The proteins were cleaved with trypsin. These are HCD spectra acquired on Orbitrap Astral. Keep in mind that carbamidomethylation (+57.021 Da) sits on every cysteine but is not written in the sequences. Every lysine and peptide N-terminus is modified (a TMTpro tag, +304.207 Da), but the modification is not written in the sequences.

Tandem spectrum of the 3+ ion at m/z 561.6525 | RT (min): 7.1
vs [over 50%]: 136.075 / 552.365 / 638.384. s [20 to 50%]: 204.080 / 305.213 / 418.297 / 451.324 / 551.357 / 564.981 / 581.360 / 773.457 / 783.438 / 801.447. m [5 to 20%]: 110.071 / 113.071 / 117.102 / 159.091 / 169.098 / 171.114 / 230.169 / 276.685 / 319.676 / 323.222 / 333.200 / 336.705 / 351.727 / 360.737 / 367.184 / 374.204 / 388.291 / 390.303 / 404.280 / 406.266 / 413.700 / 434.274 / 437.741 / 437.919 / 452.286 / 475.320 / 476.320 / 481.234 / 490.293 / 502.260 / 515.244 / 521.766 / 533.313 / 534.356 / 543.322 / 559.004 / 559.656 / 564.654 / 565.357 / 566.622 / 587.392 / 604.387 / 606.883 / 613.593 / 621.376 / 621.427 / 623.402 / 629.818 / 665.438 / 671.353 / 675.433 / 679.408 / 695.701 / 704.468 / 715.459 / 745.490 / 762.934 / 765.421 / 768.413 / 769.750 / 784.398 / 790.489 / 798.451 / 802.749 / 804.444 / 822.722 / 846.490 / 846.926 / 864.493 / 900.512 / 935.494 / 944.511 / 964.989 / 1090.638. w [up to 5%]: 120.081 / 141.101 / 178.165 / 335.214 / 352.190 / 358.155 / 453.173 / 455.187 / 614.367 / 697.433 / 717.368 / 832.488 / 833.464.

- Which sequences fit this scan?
  1. IYGYVCATK (very high, 99%)

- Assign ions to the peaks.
  451.324 is y1; 552.365 is y2; 276.685 is y2²⁺; 623.402 is y3; 783.438 is y4; 418.297 is b1; 581.360 is b2; 638.384 is b3; 801.447 is b4; 900.512 is b5; 534.356 is y2-H2O; 765.421 is y4-H2O; 864.493 is y5-H2O; 390.303 is a1; 136.075 is immonium Y; 305.213 is intact tag

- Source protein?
  Ubiquitin carboxyl-terminal hydrolase CYLD (CYLD, Q9NQC7), residues 650 to 658.

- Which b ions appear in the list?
  b1, b2, b3, b4 and b5.